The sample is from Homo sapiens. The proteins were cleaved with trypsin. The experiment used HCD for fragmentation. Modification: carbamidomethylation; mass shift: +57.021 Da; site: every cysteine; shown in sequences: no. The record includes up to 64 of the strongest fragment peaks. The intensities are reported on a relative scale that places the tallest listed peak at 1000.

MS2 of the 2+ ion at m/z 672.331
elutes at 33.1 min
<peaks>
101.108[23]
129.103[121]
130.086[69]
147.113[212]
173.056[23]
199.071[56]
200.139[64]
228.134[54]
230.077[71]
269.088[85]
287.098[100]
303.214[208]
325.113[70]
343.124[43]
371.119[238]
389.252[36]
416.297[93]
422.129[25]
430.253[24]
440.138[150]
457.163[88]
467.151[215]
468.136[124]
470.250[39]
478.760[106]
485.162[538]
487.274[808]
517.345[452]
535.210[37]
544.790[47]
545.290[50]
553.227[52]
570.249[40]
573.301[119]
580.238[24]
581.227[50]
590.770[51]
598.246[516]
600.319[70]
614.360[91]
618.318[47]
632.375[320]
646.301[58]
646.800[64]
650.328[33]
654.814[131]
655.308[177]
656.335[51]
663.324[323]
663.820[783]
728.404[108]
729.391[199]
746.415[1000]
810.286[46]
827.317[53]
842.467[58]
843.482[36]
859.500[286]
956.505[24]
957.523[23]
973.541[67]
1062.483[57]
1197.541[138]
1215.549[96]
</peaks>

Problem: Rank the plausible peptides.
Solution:
* [-17.0265]-QSGDNLNDTLRK: confident

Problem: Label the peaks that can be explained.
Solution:
y(1) +K 147.113
y(2) +R 303.214
y(3) +L 416.297
y(4) +T 517.345
y(5) +D 632.375
y(6) +N 746.415
y(7) +L 859.500
y(7)++ 430.253
y(8) +N 973.541
y(8)++ 487.274
y(9)++ +D 544.790
y(10)++ +G 573.301
b(2) +[-17.0265]-QS 199.071
b(4) +GD 371.119
b(5) +N 485.162
b(6) +L 598.246
b(8) +ND 827.317
b(11) +TLR 1197.541
y(1)-H2O 129.103
y(1)-NH3 130.086
y(5)-H2O 614.360
y(6)-H2O 728.404
y(6)-NH3 729.391
y(7)-NH3 842.467
y(8)-NH3++ 478.760
b(5)-H2O 467.151
b(5)-NH3 468.136
b(6)-H2O 580.238
b(8)-NH3 810.286
b(11)-NH3++ 590.770
a(4) 343.124
a(6) 570.249
parent-H2O++ 663.324
parent-NH3++ 663.820
internal GD 173.056
internal NL-CO 200.139
internal NL 228.134
internal DN 230.077
internal GDN 287.098
imm K 101.108
y(9)++ isotope 545.290